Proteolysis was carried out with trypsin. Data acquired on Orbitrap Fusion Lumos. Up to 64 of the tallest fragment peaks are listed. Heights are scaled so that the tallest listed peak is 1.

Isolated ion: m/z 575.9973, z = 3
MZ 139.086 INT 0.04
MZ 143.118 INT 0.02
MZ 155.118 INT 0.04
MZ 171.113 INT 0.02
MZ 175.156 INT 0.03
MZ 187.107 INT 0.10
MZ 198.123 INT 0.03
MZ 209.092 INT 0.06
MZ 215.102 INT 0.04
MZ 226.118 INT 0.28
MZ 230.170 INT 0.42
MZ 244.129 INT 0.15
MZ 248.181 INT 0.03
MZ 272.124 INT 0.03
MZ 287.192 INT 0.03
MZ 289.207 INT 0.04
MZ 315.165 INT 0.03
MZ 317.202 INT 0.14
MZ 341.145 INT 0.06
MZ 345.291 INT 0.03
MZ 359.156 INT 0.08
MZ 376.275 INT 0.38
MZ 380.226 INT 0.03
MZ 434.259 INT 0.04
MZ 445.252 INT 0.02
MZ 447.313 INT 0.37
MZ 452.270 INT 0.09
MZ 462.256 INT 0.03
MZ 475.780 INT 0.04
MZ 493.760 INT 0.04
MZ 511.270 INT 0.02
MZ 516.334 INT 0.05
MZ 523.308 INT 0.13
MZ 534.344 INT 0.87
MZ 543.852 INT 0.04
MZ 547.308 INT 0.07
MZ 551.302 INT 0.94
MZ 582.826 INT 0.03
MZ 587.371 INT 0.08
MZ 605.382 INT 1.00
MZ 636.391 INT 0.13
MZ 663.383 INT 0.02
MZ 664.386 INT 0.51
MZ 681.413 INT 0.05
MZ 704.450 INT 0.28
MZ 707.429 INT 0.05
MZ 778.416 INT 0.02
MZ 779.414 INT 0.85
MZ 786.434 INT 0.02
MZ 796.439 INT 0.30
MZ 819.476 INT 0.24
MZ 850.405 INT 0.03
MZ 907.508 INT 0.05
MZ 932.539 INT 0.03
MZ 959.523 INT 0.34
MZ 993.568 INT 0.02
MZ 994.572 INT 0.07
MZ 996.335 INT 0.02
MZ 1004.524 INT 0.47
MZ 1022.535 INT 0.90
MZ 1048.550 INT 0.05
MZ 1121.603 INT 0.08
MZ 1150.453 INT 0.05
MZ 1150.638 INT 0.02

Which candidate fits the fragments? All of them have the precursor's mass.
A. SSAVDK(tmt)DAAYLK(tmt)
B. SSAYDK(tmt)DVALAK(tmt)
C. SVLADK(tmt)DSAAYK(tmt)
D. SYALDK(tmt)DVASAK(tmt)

The answer is D, SYALDK(tmt)DVASAK(tmt). Ion matches (b and y): 1 for A, 2 for B, 3 for C and 9 for D.

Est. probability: 99%
Interpreted peaks: 143.118 [int(VA-CO)], 171.113 [int(VA)], 187.107 [int(DV-CO)], 215.102 [int(DV)], 230.170 [intact tag], 376.275 [y1], 445.252 [b6-H2O 2+], 447.313 [y2], 516.334 [y3-H2O], 534.344 [y3], 587.371 [y4-H2O], 605.382 [y4], 704.450 [y5], 819.476 [y6], 907.508 [b6], 1004.524 [b7-H2O], 1022.535 [b7], 1121.603 [b8]